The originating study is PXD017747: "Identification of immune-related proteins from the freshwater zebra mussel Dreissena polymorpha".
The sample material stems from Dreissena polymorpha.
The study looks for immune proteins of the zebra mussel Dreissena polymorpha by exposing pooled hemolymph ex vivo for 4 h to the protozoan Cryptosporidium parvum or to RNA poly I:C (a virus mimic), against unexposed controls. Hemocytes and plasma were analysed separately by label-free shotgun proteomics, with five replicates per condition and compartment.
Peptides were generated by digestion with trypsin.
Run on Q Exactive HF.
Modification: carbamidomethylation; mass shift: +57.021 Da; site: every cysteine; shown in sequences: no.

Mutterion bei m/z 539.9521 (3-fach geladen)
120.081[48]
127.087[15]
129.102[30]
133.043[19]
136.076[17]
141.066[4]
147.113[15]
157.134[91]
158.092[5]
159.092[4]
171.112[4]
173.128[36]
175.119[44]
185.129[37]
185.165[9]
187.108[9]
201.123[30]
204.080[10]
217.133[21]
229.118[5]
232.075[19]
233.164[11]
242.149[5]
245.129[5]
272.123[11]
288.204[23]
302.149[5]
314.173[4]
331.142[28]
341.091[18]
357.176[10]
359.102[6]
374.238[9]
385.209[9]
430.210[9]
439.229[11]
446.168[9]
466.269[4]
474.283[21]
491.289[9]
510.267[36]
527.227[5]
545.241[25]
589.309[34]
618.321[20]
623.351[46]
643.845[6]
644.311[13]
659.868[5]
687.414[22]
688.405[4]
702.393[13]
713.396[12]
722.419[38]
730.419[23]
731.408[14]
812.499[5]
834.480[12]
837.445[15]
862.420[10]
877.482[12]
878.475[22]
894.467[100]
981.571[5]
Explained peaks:
147.113 y1 +K
374.238 y4 +AGV
730.419 y8
877.482 y9 +F
232.075 b2 +CA
331.142 b3 +V
430.210 b4 +V
545.241 b5 +D
644.311 b6 +V
129.102 y1-H2O
713.396 y8-NH3
527.227 b5-H2O
133.043 a1
204.080 a2
302.149 PFG internal
314.173 VVD internal
385.209 AVVD internal
120.081 F immonium
What it could be: {"CAVVDVPFGGAK(+43.01)AGVK": "90%"}
Modified residues: carbamylation on K12 | Formula: C71H116N20O21S | Calculated monoisotopic mass: 1616.8345 Da | Precursor error: +0.0 ppm | Bonds covered: 9 of 15 | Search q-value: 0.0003 | From protein: glutamate dehydrogenase [NAD(P)(+)] (DPMN_024306, A0A9D4LPJ0) | Protein positions: 157-172 | Protein's organism: Dreissena polymorpha | Order taken from the database: C1-A2, G9-K12, A13-V15